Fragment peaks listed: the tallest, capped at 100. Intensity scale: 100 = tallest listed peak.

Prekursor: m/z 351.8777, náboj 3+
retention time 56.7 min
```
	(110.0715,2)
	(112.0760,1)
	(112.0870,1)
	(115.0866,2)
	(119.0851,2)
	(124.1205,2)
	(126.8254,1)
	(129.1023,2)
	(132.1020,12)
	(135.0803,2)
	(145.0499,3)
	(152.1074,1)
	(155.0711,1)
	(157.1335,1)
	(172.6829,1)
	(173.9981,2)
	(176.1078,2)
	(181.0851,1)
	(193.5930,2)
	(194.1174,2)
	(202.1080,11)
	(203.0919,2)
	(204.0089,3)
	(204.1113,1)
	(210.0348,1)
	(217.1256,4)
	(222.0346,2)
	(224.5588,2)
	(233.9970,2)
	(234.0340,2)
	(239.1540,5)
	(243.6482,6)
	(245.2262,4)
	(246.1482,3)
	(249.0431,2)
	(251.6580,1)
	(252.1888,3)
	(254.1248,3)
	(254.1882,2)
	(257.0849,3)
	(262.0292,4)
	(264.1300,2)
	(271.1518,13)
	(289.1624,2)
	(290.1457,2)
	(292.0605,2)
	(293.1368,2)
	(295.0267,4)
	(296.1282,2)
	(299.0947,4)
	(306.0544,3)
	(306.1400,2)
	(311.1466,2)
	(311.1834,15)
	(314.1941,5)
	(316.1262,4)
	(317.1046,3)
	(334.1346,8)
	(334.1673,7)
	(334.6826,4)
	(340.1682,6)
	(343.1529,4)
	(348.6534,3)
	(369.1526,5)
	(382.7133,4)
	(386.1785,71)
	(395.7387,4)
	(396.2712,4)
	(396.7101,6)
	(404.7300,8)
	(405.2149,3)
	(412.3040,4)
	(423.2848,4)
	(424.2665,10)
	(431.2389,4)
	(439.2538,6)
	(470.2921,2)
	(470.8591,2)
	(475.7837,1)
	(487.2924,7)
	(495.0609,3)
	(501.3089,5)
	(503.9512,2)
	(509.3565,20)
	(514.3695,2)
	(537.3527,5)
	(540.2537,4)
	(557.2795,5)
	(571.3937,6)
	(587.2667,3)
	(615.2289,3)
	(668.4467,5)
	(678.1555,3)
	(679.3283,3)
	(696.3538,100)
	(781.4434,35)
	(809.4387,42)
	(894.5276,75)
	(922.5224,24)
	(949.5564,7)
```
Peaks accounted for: y1 +L (132.1020), y4 +RLI (514.3695), y5 +G (571.3937), y6 +P (668.4467), y8(2+) +RD (470.2921), b2 +NR (271.1518), b3 +D (386.1785), b3(2+) (193.5930), b5 +PG (540.2537), b6 +R (696.3538), b7 +L (809.4387), b8 +I (922.5224), b2-NH3 (254.1248), b3-NH3 (369.1526), b6-NH3 (679.3283), b6-NH3(2+) (340.1682), b7-NH3(2+) (396.7101), a7 (781.4434), a8 (894.5276), int(PGR) (311.1834), int(PGRL) (424.2665), int(PGRLI) (537.3527), imm R-NH3 (112.0870)
First choice: NRDPGRLIL - 0.99
Molecular formula: C45H80N16O13 | Theoretical neutral mass: 1052.6091 Da | Precursor error: +2.1 ppm | Bond coverage: 8 of 8 | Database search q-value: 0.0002 | Protein's organism: Homo sapiens | Precursor neutral mass: 1052.611 Da | Residues the ladder does not order: none

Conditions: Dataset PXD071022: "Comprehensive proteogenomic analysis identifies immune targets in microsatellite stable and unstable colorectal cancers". The biological material was derived from Homo sapiens. Conditions of this sample: material: primary tumor tissue (colon); clinical group: colorectal adenocarcinoma; extract: HLA class I peptides (W6/32 immunoprecipitation). The peptides were analyzed without enzymatic digestion. What were the spectra measured on? Orbitrap Ascend.